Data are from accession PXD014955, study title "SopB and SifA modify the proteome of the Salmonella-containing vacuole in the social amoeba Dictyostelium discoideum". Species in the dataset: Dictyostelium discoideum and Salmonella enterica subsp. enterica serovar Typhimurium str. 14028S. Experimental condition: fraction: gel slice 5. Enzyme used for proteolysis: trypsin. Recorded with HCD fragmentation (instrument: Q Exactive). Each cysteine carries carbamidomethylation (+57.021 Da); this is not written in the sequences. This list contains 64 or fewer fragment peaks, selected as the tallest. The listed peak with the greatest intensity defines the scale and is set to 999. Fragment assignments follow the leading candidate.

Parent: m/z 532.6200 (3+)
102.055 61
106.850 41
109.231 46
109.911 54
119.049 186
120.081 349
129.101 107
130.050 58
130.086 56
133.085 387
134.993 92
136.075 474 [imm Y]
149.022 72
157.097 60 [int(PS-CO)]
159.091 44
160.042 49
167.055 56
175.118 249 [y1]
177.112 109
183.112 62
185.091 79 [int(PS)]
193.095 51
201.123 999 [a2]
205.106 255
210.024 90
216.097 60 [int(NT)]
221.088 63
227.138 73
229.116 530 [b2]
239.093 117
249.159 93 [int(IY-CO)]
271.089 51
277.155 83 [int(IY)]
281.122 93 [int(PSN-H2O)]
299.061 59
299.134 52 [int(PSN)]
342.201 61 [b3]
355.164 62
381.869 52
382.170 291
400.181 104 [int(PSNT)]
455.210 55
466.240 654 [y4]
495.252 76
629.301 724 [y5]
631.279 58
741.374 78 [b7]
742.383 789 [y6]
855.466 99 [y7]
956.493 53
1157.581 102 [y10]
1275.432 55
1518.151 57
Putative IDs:
1) DLLPSNTIIYGYAR (confidence 0.99)
Modified residues: none
Elemental formula: C73H114N18O22
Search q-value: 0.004
From protein: Glucose-6-phosphate 1-dehydrogenase (g6pd-1, Q557D2)
Residues: 38-51
Observed mass: 1594.838 Da